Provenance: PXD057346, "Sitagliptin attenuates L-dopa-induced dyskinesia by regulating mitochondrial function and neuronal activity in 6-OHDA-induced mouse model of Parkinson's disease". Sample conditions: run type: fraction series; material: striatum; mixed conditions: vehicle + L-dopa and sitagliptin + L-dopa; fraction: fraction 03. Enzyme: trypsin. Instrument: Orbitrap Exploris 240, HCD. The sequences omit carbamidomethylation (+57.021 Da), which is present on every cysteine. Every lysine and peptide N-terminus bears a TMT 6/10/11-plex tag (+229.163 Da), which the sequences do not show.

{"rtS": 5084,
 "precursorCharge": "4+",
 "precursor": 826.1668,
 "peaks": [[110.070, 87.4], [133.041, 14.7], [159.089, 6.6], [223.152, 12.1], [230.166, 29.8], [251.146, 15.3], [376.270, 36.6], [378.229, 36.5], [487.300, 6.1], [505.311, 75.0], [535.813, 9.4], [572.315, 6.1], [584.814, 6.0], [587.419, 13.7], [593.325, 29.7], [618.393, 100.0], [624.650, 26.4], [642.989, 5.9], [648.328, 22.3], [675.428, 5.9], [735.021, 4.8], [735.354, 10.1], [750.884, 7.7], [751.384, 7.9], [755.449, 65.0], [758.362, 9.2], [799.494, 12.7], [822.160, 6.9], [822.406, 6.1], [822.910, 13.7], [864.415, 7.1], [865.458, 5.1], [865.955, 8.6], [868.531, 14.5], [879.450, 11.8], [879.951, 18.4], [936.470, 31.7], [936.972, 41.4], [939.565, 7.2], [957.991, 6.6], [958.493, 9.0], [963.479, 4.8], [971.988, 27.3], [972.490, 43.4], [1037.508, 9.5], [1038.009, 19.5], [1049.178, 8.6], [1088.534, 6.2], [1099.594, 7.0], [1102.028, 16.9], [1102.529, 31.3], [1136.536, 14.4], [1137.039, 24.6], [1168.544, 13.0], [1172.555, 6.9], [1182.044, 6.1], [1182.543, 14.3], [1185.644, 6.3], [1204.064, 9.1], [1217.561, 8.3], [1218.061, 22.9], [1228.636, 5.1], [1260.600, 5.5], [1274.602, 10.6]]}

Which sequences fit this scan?
1. KPDRDDWESGLNAMECALHLEK: almost certain, 99%

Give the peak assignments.
m/z 618.393: y(3)
m/z 110.070: imm(H)
m/z 505.311: y(2)
m/z 755.449: y(4)
m/z 972.490: b(13)^2+i
m/z 936.972: b(12)^2+i
m/z 376.270: y(1)
m/z 378.229: y(4)^2
m/z 936.470: b(12)^2
m/z 1102.529: b(15)^2+i
m/z 230.166: tag ion
m/z 593.325: b(6)^2
m/z 971.988: b(13)^2
m/z 624.650: b(12)^3
m/z 1218.061: b(17)^2+i
m/z 648.328: b(13)^3
m/z 1038.009: b(14)^2+i
m/z 879.951: b(11)^2+i
m/z 1102.028: b(15)^2
m/z 251.146: internal LH
m/z 133.041: imm(C(cam))
m/z 868.531: y(5)
m/z 1182.543: b(16)^2+i
m/z 587.419: b(1)
m/z 822.910: b(10)^2
m/z 799.494: b(3)
m/z 223.152: internal LH-CO
m/z 879.450: b(11)^2
m/z 735.354: b(15)^3+i
m/z 1037.508: b(14)^2
m/z 535.813: b(5)^2
m/z 1217.561: b(17)^2
m/z 751.384: b(8)^2+i
m/z 750.884: b(8)^2
m/z 939.565: y(6)
m/z 1099.594: y(7)
m/z 159.089: imm(W)
m/z 1185.644: b(6)
m/z 1182.044: b(16)^2
m/z 487.300: y(2)-H2O
m/z 584.814: b(6)-NH3^2
m/z 1228.636: y(8)
m/z 735.021: b(15)^3
m/z 963.479: b(13)-NH3^2

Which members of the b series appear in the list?
b1, b3, b5, b6, b8, b10, b11, b12, b13, b14, b15, b16 and b17.

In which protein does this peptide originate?
Ferritin heavy chain (Fth1, P09528), residues 88 to 109.

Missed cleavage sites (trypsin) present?
The chain stayed uncut after R4, which makes 1.

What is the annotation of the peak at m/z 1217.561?
The peak at m/z 1217.561 is the ion b(17)^2, which here means the first 17 residues (KPDRDDWESGLNAMECA), charge 2+.